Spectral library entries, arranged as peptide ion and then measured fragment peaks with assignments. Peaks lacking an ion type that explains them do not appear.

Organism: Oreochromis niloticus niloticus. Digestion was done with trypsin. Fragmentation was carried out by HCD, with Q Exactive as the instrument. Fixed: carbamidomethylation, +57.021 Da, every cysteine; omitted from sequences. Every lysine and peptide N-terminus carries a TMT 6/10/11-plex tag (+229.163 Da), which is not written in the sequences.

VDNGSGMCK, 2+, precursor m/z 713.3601
230.170	100% (cleaved tag)
301.244	5% (a1)
329.238	9% (b1)
358.267	2% (y1-H2O)
376.275	24% (y1)
444.266	10% (b2)
536.308	6% (y2)
541.275	1% (b3-NH3)
558.310	2% (b3)
615.326	1% (b4)
702.358	1% (b5)
704.854	7% (p-NH3++)
759.384	2% (b6)
811.394	2% (y5)
868.428	4% (y6)
982.465	4% (y7)
1097.489	7% (y8)
Match confidence: 0.90

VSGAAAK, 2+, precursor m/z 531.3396
216.098	2% (SGA internal)
230.171	100% (cleaved tag)
301.244	29% (a1)
329.239	29% (b1)
376.277	25% (y1)
388.278	3% (a2)
416.271	11% (b2)
447.314	14% (y2)
473.294	5% (b3)
516.336	5% (a4)
518.352	10% (y3)
522.337	4% (p-H2O++)
544.330	11% (b4)
589.389	4% (y4)
615.369	11% (b5)
646.411	10% (y5)
686.404	9% (b6)
733.443	32% (y6)
Match confidence: 0.99

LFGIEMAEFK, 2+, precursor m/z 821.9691
102.056	6% (Imm-E)
104.053	2% (Imm-M)
120.081	19% (Imm-F)
230.170	100% (cleaved tag)
300.156	2% (GIE internal)
315.260	28% (a1)
343.255	41% (b1)
376.276	34% (y1)
462.329	2% (a2)
490.324	17% (b2)
523.344	20% (y2)
547.346	19% (b3)
632.436	8% (a4)
652.388	9% (y3)
660.429	9% (b4)
723.422	9% (y4)
761.478	2% (a5)
789.473	20% (b5)
812.963	2% (p-H2O++)
854.467	11% (y5)
920.517	9% (b6)
983.506	12% (y6)
991.551	9% (b7)
1096.590	2% (y7)
1120.591	9% (b8)
1153.608	12% (y8)
1300.681	13% (y9)
Match confidence: 0.99

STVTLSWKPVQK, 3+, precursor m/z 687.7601
101.071	5% (Imm-Q)
159.091	7% (Imm-W)
230.170	100% (cleaved tag)
289.208	3% (a1)
317.202	8% (b1)
376.275	26% (y1)
390.254	6% (a2)
418.249	8% (b2)
487.308	3% (y2-NH3)
489.323	3% (a3)
504.334	8% (y2)
517.317	7% (b3)
529.359	5% (y5++)
600.355	3% (b4-H2O)
603.401	1% (y3)
618.367	7% (b4)
622.400	3% (y6++)
665.917	6% (y7++)
681.414	19% (b8++)
681.756	2% (p-H2O+++)
700.456	39% (y4)
722.459	3% (y8++)
731.452	6% (b5)
772.981	3% (y9++)
800.470	3% (b6-H2O)
818.481	8% (b6)
843.501	1% (b11++)
986.552	1% (b7-H2O)
1057.717	1% (y5)
Match confidence: 0.99

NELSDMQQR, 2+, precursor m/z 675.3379
101.071	26% (Imm-Q)
102.056	26% (Imm-E)
104.053	22% (Imm-M)
112.087	5% (Imm-R-NH3)
158.093	17% (y1-NH3)
175.119	61% (y1)
230.171	100% (cleaved tag)
286.152	18% (y2-NH3)
344.214	24% (b1)
445.262	13% (a2)
473.258	29% (b2)
562.278	74% (y4)
586.342	22% (b3)
666.830	6% (p-NH3++)
673.373	7% (b4)
764.338	6% (y6)
788.401	82% (b5)
919.438	6% (b6)
1006.457	6% (y8)
Match confidence: 0.99